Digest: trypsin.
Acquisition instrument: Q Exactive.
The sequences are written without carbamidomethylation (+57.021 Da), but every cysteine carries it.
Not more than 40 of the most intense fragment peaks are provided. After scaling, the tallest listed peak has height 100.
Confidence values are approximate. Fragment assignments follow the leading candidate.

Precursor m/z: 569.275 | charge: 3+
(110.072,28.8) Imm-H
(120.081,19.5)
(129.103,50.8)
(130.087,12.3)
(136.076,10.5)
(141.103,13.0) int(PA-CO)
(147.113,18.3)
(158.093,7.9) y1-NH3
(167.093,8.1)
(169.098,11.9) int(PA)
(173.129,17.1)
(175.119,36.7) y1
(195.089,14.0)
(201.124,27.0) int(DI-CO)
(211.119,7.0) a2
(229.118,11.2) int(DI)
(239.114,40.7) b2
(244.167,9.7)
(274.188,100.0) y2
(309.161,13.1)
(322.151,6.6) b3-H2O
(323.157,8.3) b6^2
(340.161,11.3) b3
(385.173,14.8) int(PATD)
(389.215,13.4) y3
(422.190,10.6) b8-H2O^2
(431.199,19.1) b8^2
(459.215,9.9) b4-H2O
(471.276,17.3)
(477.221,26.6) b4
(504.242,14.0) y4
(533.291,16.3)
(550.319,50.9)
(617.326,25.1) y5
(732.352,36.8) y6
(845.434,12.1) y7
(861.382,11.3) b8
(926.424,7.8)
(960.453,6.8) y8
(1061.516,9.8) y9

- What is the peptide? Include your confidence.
  THTHPATDIDLDDVR
Match probability: 99%

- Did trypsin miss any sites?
  None were missed.

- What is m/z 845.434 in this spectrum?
  The ion observed at m/z 845.434 is y7. It represents the last 7 residues (IDLDDVR), charge 1+.

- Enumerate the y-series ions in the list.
  y1, y2, y3, y4, y5, y6, y7, y8 and y9.

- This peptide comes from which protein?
  Short chain dehydrogenase/reductase (NCU07904, Q7SA13), residues 92 to 106.